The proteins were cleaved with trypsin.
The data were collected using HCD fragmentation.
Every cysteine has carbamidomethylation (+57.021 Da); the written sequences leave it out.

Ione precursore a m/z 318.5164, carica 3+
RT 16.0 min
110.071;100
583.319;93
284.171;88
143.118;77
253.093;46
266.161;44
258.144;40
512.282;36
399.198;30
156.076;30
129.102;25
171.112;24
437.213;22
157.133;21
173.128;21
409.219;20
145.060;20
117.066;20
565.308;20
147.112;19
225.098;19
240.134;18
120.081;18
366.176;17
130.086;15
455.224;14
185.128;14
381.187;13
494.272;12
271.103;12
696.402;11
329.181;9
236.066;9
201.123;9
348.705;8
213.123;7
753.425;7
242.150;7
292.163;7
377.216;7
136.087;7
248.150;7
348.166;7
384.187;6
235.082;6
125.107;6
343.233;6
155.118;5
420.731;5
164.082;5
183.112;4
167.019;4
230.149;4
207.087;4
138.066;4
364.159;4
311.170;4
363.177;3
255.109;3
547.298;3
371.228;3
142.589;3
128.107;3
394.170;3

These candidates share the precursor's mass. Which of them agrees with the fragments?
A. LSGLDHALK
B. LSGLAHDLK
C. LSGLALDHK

C
Ion matches (b and y): 11 for A, 12 for B and 15 for C.

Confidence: strong, 90%
Annotated peaks: 110.071 -> Imm-H; 583.319 -> y5; 284.171 -> y2; 143.118 -> GL-CO internal; 253.093 -> DH internal; 266.161 -> y2-H2O; 258.144 -> b3; 512.282 -> y4; 399.198 -> y3; 129.102 -> y1-H2O; 171.112 -> GL internal; 437.213 -> ALDH internal; 157.133 -> LA-CO internal; 173.128 -> a2; 145.060 -> SG internal; 117.066 -> SG-CO internal; 565.308 -> y5-H2O; 147.112 -> y1; 225.098 -> DH-CO internal; 240.134 -> b3-H2O; 366.176 -> LDH internal; 130.086 -> y1-NH3; 185.128 -> LA internal; 381.187 -> y3-H2O; 494.272 -> y4-H2O; 696.402 -> y6; 329.181 -> SGLA internal; 201.123 -> b2; 348.705 -> y6++; 753.425 -> y7; 242.150 -> GLA internal; 292.163 -> y5++; 377.216 -> y7++; 343.233 -> a4; 420.731 -> y8++; 183.112 -> b2-H2O; 230.149 -> a3; 371.228 -> b4; 142.589 -> y2++